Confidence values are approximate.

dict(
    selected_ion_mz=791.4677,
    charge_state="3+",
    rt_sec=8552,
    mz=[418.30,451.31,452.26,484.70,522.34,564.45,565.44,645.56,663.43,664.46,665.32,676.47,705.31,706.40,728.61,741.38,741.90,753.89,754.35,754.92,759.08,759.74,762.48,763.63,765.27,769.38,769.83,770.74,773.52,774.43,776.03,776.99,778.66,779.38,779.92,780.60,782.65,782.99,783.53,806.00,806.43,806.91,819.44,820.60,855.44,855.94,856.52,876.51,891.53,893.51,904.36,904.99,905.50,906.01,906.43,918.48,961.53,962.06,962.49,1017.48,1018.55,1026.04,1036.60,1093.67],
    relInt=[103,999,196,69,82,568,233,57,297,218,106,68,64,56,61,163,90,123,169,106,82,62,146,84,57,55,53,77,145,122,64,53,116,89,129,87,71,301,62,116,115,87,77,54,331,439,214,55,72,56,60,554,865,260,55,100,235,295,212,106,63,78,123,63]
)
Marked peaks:
451.31  y1
564.45  y2
663.43  y3
762.48  y4
891.53  y5
418.30  b1
1036.60  b6
1093.67  b7
741.38  b10^2+
806.00  b11^2+
855.94  b12^2+
961.53  b14^2+
904.99  b13^2+ or y13^2+
452.26  y1 isotope
763.63  y4 isotope
Peptide: (tmtpro)-IFVQPFGPQYEVVLK(tmtpro)
Confidence: 99%
Lower-ranked matches: none found
Chemical formula: C103[13C]14H180N20[15N]4O27
Mass error: +0.5 ppm
Cleavages seen: 8 of 14
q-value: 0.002
Observed mass: 2371.381 Da

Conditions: Sample: Homo sapiens. Recorded for this sample: strain: Ramos; material: cells; extract: streptavidin enrichment of probe-labelled proteins (protein-directed ABPP); method: TMT multiplex, MS3, Orbitrap; multiplexed conditions: DMSO or competitors FWG-1A, FWG-1B, FWG-2A, FWG-2B (50 µM, 3 h) followed by alkyne probes FWG-3A, FWG-3B, FWG-4A, FWG-4B (10 µM, 1 h); fraction: 01. For digestion, trypsin was used. Ions fragmented via CID. Fragments were measured at unit resolution, so match them within 0.5 m/z.